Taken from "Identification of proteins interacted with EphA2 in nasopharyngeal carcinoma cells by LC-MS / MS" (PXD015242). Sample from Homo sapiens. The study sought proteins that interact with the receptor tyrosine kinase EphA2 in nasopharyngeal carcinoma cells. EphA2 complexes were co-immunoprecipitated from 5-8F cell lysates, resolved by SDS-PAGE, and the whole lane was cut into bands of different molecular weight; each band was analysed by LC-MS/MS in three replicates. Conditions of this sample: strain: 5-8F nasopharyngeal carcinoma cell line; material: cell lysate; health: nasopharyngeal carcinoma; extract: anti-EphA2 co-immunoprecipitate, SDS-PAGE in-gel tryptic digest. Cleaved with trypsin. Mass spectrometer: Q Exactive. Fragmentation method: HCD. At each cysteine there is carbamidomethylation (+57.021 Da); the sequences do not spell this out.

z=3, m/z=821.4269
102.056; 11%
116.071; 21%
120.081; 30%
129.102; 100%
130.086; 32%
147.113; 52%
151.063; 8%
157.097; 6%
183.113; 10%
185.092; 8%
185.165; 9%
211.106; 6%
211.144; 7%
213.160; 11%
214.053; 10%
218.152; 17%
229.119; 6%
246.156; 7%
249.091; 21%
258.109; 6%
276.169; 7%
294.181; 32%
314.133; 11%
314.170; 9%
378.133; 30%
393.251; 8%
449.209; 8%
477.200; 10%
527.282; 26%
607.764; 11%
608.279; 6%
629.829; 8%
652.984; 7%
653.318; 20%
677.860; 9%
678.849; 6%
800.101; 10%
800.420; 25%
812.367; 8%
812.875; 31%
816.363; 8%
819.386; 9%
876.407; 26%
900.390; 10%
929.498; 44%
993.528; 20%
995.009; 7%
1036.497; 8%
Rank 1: TM[Oxidation]EVKPCPFRPYHSPLLVFK
P(correct): 0.90
Modified residues: oxidation on M2
Calculated monoisotopic mass: 2461.2650 Da
Precursor error: -2.5 ppm
Intensity explained: 52%
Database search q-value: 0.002
From protein: Zinc finger C3H1 domain-containing protein (ZFC3H1, O60293)
Protein's organism: Homo sapiens
Observed mass: 2461.259 Da
Ions assigned: {"imm. E": 102.056, "imm. F": 120.081, "y1-H2O": 129.102, "y1-NH3": 130.086, "y1": 147.113, "b2-CH4SO": 185.092, "b2": 249.091, "y2-H2O": 276.169, "y2": 294.181, "b3-CH4SO": 314.133, "b3": 378.133, "y3": 393.251, "a4": 449.209, "b4": 477.200, "precursor-CH4SO+++": 800.101, "y15++": 929.498}